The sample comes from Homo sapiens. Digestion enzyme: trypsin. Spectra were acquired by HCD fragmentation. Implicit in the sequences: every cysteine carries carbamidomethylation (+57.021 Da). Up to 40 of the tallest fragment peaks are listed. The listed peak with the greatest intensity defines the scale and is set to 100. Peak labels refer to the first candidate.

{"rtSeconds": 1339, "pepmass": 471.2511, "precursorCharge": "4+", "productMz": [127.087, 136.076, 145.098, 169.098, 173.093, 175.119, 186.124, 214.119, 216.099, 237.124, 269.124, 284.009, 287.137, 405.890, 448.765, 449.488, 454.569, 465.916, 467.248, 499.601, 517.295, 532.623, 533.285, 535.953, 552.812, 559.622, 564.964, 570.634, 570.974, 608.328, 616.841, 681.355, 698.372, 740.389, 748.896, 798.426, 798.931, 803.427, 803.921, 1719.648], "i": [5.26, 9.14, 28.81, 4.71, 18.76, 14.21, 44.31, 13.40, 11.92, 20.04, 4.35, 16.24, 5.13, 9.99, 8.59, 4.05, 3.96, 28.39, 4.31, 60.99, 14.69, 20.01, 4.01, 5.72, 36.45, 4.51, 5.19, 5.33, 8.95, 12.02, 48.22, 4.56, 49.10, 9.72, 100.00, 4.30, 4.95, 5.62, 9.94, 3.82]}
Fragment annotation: 175.119 = y1 +R; 448.765 = y7²⁺; 517.295 = y8²⁺ +H; 552.812 = y9²⁺ +A; 616.841 = y10²⁺ +Q; 698.372 = y11²⁺ +Y; 465.916 = y11³⁺; 748.896 = y12²⁺ +T; 499.601 = y12³⁺; 798.426 = y13²⁺ +V; 532.623 = y13³⁺; 570.634 = y14³⁺ +N; 173.093 = b2 +AT; 287.137 = b3 +N; 608.328 = y10-NH3²⁺; 740.389 = y12-NH3²⁺; 269.124 = b3-H2O; 145.098 = a2; 186.124 = NV-CO internal; 214.119 = NV internal; 216.099 = TN internal; 136.076 = immonium Y; 570.974 = y14³⁺ iso1; 798.931 = y13²⁺ iso1
Match: ATNVTYQAHHVSRNKR - near certain
Modified residues: none
Chemical formula: C79H128N30O24
Calculated mass: 1880.9718 Da
Precursor error: +1.9 ppm
Explained intensity: 83%
Protein: Bifunctional 3'-phosphoadenosine 5'-phosphosulfate synthase 1 (PAPSS1, O43252)
Protein's organism: Homo sapiens
Precursor neutral mass: 1880.975 Da